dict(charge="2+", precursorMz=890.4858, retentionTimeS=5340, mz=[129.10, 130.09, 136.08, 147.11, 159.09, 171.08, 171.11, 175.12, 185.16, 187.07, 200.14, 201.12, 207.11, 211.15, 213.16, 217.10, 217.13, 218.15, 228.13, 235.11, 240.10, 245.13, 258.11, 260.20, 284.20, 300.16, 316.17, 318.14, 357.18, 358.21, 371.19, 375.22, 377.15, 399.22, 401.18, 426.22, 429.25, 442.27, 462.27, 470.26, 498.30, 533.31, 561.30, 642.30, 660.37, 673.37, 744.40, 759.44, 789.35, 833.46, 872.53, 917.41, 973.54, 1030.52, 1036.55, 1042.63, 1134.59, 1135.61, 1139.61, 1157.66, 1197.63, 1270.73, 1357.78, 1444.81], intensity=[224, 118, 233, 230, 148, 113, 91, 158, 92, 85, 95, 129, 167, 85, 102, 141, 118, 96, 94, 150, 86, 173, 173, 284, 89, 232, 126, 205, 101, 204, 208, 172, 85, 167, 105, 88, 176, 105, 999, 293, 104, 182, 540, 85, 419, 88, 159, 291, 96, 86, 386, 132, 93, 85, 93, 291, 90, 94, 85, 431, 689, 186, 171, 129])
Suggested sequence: FSTSSLDGLLVVWDIK
Est. probability: 90%
Mods: none
Share of listed intensity explained: 40%
Bond coverage: 12 of 15
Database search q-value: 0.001
From protein: Actin-related protein 2/3 complex subunit (100118079, A0A7M7M205)
Position in protein: 341-356
Organism: Nasonia vitripennis
Observed mass: 1778.957 Da
Ions assigned:
| m/z | ion |
|---|---|
| 147.11 | y1 +K |
| 260.20 | y2 +I |
| 375.22 | y3 +D |
| 561.30 | y4 +W |
| 660.37 | y5 +V |
| 759.44 | y6 +V |
| 872.53 | y7 +L |
| 1042.63 | y9 +GL |
| 1157.66 | y10 +D |
| 1357.78 | y12 +SL |
| 1444.81 | y13 +S |
| 235.11 | b2 +FS |
| 129.10 | y1-H2O |
| 130.09 | y1-NH3 |
| 217.10 | b2-H2O |
| 318.14 | b3-H2O |
| 207.11 | a2 |
| 284.20 | int GLL |
| 399.22 | int LDGL |
| 159.09 | immonium W |

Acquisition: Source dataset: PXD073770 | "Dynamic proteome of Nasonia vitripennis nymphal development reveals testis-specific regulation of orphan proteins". Biological source: Nasonia vitripennis. Digested with trypsin. Note that the instrument was Q Exactive HF.